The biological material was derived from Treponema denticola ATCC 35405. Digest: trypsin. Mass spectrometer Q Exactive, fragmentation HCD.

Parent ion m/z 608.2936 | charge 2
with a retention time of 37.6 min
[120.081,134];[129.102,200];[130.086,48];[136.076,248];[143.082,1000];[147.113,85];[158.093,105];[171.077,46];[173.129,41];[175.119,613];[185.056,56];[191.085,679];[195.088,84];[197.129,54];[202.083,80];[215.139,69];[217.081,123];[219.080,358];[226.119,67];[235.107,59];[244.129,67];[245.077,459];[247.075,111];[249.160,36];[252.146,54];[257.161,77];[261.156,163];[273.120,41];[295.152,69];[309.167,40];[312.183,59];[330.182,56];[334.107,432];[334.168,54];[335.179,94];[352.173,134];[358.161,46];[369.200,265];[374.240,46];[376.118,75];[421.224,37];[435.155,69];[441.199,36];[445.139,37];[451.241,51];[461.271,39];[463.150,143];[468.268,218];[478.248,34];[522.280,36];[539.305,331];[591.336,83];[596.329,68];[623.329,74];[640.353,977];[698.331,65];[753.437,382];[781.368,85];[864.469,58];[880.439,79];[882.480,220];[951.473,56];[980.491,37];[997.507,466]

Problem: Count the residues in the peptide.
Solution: It has 11 residues.

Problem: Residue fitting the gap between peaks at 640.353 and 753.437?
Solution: A gap of 113.084 fits leucine or isoleucine (L/I), residue mass 113.084.

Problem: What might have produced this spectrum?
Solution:
1. SMDEITAVGHR	confident, 99%

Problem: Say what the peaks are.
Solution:
y6: 640.35
a2: 191.09
y1: 175.12
y9: 997.51
DE internal: 245.08
b3: 334.11
y7: 753.44
b2: 219.08
y5: 539.31
y3: 369.20
y8: 882.48
y4: 468.27
b4: 463.15
y3-NH3: 352.17
DE-CO internal: 217.08
MD internal: 247.08
y1-NH3: 158.09
GH internal: 195.09
MDE internal: 376.12
y6-NH3: 623.33
y2-NH3: 295.15
a4: 435.16
IT internal: 215.14
y8-H2O: 864.47
IT-H2O internal: 197.13
y4-NH3: 451.24
DEI internal: 358.16
b4-H2O: 445.14
y5-NH3: 522.28

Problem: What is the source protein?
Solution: Acetate kinase (ackA, Q73P66), residues 81 to 91.

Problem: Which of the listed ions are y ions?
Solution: y1, y3, y4, y5, y6, y7, y8 and y9.

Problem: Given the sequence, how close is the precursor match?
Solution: Theoretical m/z 608.2930; mass error +1.0 ppm.

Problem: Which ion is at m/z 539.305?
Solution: The ion observed at m/z 539.305 is y5. It represents the last 5 residues (AVGHR), charge 1+.